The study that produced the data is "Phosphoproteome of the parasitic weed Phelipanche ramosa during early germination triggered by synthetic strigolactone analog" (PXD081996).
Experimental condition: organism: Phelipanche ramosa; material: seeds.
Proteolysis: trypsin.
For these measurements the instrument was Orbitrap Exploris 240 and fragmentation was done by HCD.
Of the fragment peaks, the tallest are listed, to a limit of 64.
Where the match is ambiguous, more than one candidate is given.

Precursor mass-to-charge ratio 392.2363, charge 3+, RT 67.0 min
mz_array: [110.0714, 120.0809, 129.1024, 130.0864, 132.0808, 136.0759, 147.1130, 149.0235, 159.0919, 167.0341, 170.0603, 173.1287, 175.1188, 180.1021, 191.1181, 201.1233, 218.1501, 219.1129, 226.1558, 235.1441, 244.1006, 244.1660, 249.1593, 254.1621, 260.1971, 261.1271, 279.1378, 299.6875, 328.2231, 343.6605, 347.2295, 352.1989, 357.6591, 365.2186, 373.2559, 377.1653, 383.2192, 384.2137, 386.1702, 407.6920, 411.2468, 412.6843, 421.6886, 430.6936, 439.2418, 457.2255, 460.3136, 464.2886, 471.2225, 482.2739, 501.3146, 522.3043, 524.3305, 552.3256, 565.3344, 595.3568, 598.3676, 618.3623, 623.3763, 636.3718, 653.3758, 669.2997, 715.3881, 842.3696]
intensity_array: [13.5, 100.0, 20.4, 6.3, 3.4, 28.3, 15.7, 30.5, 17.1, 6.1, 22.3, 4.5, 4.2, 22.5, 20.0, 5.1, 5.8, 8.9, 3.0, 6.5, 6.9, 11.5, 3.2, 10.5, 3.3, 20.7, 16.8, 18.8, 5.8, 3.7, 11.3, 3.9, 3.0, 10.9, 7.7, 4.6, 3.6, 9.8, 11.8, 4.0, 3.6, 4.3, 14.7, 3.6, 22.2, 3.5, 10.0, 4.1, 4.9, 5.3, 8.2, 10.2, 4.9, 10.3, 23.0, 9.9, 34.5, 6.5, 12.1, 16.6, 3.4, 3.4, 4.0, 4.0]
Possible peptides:
- RPQGLYISLK [99%]
Modified residues: none; Elemental formula: C54H91N15O14; Monoisotopic mass: 1173.6870 Da; Error: +0.1 ppm; Explained intensity: 22%; Bonds covered: 7 of 9; Order not shown by the fragments: R1-P2, Q3-G4
Fragment annotation: 129.1024 y1-H2O, 130.0864 y1-NH3, 136.0759 immonium Y, 147.1130 y1, 254.1621 b2, 260.1971 y2, 347.2295 y3, 411.2468 a4, 439.2418 b4, 460.3136 y4, 524.3305 a5, 552.3256 b5, 623.3763 y5, 715.3881 b6